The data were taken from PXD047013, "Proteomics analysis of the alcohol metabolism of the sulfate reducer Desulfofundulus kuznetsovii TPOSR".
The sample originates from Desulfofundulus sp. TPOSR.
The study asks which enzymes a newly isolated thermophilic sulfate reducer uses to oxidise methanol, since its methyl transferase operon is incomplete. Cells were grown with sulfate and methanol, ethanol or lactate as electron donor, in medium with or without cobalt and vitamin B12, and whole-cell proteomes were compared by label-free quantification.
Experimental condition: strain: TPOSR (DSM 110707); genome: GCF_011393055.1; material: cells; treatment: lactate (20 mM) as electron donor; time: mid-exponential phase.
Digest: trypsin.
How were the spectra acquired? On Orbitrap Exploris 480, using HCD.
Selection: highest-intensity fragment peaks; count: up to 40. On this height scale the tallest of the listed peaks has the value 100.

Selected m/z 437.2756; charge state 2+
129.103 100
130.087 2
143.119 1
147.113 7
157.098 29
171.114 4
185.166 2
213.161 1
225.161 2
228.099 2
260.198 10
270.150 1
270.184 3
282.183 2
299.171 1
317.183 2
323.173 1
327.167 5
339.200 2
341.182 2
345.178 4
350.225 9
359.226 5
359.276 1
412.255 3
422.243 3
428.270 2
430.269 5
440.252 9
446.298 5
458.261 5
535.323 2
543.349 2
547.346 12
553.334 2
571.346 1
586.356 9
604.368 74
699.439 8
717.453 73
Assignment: GVLGTSVLK - almost certain, 99%
Modified residues: none; Precursor error: +4.0 ppm; Bonds covered: 6 of 8; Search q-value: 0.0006; Protein: NADPH-dependent 2,4-dienoyl-CoA reductase, sulfur reductase (SAMN02745219_01747, A0A1M6GIJ0); Residues: 331-339; Residues the ladder does not order: G1-V2, S6-V7
Peak identities: 129.103 a2, 130.087 y1-NH3, 143.119 internal LG-CO, 147.113 y1, 157.098 b2, 171.114 internal LG, 185.166 internal VL-CO, 213.161 internal VL, 260.198 y2, 270.184 b3, 345.178 internal GTSV, 350.225 y7-H2O^2+, 359.226 y7^2+, 428.270 parent-H2O^2+, 446.298 y4, 547.346 y5, 586.356 y6-H2O, 604.368 y6, 699.439 y7-H2O, 717.453 y7